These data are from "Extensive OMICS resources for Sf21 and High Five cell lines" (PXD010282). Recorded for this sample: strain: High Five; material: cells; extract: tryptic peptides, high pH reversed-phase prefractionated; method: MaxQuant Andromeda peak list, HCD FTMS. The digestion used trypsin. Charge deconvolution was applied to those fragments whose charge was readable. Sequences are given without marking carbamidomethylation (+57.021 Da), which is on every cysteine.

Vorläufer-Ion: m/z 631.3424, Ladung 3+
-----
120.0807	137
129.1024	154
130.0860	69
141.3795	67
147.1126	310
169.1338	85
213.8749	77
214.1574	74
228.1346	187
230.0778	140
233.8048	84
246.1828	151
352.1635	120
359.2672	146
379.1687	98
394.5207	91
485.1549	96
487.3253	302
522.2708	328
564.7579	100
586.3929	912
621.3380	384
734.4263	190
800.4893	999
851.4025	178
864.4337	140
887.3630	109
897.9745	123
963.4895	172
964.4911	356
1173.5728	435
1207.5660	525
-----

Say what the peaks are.
| m/z | ion |
|---|---|
| 147.1126 | y1 +K |
| 246.1828 | y2 +V |
| 359.2672 | y3 +I |
| 487.3253 | y4 +Q |
| 586.3929 | y5 +V |
| 800.4893 | y7 +DV |
| 522.2708 | b5 |
| 621.3380 | b6 +V |
| 734.4263 | b7 +L |
| 963.4895 | b9 +ND |
| 1207.5660 | b11 +ED |
| 130.0860 | y1-NH3 |
| 129.1024 | a2 |
| 228.1346 | int LN |
| 230.0778 | int ND |
| 352.1635 | int DHV |

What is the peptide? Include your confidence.
VGIDHVLNDEDVVQIVK
P(correct): 99%
Next best: none